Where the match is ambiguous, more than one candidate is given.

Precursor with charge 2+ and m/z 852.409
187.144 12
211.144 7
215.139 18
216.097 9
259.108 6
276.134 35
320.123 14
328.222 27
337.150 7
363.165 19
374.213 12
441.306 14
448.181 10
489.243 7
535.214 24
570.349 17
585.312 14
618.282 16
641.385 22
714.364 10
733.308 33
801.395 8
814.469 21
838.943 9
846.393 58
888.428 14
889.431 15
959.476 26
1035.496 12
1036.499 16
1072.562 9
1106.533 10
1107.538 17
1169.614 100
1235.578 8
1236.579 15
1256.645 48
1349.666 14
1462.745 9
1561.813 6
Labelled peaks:
374.213: y3+
489.243: y4+
618.282: y5+
733.308: y6+
846.393: y7+
959.476: y8+
1072.562: y9+
1169.614: y10+
585.312: y10++
1256.645: y11+
320.123: b2+
448.181: b3+
535.214: b4+
211.144: int. PL
216.097: int. QS
276.134: int. FQ
363.165: int. FQS
Interpretation: [+43.0058]-EFQSPLILDEDQAR
Chance of being right: 99%
Theoretical neutral mass: 1702.8162 Da | Protein match: UDP-N-acetylhexosamine pyrophosphorylase-like protein 1 (UAP1L1, Q3KQV9) | Location: 487-500 | Species: Homo sapiens | Measured neutral mass: 1702.803 Da

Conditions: The material is from Homo sapiens. For digestion, trypsin was used. Fragmented using HCD.